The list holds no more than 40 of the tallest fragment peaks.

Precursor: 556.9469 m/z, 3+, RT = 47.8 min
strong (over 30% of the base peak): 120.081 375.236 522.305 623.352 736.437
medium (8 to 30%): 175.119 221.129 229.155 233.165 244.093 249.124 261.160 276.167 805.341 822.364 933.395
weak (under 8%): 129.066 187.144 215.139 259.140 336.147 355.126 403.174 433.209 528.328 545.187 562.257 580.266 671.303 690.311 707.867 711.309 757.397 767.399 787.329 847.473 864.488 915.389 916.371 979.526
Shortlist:
#1 FLGDEQDQITFVTR - 0.99
Chemical formula: C74H113N19O25; Calculated monoisotopic mass: 1667.8155 Da; Precursor mass error: +2.0 ppm; Explained intensity: 85%; Bonds covered: 11 of 13; Protein: E3 ubiquitin-protein ligase HUWE1 (HUWE1, Q7Z6Z7); Stretches of unproven order: F1-L2, G3-D4
Assignments: y(1)+ at 175.12, y(2)+ at 276.17, y(3)+ at 375.24, y(4)+ at 522.31, y(5)+ at 623.35, y(6)+ at 736.44, y(7)+ at 864.49, y(8)+ at 979.53, b(2)+ at 261.16, b(4)+ at 433.21, b(5)+ at 562.26, b(6)+ at 690.31, b(7)+ at 805.34, b(8)+ at 933.40, y(2)-NH3+ at 259.14, y(7)-NH3+ at 847.47, b(7)-H2O+ at 787.33, b(8)-H2O+ at 915.39, b(8)-NH3+ at 916.37, a(2)+ at 233.17, internal-IT-CO at 187.14, internal-IT at 215.14, internal-TF-CO at 221.13, internal-QD at 244.09, internal-TF at 249.12, imm. F at 120.08

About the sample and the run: Species sampled: Homo sapiens. Cleavage enzyme: trypsin. The spectra were recorded with HCD fragmentation.